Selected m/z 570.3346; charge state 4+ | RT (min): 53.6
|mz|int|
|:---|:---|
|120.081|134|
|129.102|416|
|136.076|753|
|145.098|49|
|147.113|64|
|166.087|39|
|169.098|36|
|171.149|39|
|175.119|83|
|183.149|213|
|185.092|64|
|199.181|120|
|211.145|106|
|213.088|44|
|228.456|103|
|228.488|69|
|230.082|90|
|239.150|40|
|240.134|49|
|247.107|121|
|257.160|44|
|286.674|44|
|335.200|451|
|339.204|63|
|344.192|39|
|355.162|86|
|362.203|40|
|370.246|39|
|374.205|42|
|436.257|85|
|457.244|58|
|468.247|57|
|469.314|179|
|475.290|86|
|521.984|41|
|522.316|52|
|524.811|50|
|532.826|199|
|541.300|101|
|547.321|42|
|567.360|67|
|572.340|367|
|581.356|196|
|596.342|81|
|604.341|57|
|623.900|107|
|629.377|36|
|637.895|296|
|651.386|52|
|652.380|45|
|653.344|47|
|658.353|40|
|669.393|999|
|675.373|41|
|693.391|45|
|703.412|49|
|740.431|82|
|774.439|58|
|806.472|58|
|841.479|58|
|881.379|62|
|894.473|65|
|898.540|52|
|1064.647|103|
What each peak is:
147.113 → y_1
362.203 → y_3
475.290 → y_4
572.340 → y_5
286.674 → y_5^2
669.393 → y_6
335.200 → y_6^2
740.431 → y_7
841.479 → y_8
257.160 → b_2
370.246 → b_3
469.314 → b_4
1064.647 → b_9
532.826 → b_9^2
581.356 → b_10^2
637.895 → b_11^2
129.102 → y_1-H2O
344.192 → y_3-H2O
651.386 → y_6-H2O
239.150 → b_2-H2O
240.134 → b_2-NH3
120.081 → b_2-H2O^2
806.472 → b_7-NH3
629.377 → b_11-NH3^2
169.098 → int(AP)
183.149 → int(LP-CO)
211.145 → int(LP)
339.204 → int(QLP)
355.162 → int(PEQ)
374.205 → int(PIY)
436.257 → int(PPLQ)
468.247 → int(PEQL)
136.076 → Y immonium
Putative peptide: KQLVKPEQLPIYTAPPLQSK (high)
Monoisotopic mass: 2277.3097 Da
Share of listed intensity explained: 74%
Bond coverage: 13 of 19
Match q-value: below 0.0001
From protein: MICOS complex subunit MIC27 (APOOL, Q6UXV4)
Protein positions: 33-52
Observed mass: 2277.309 Da

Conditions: Organism of origin: Homo sapiens. Sample conditions: strain: HEK-293T; material: nuclear extract; extract: mNeonGreen-Trap immunoprecipitation. The proteins were cleaved with trypsin. Precursors were fragmented using HCD; instrument: Orbitrap Exploris 480.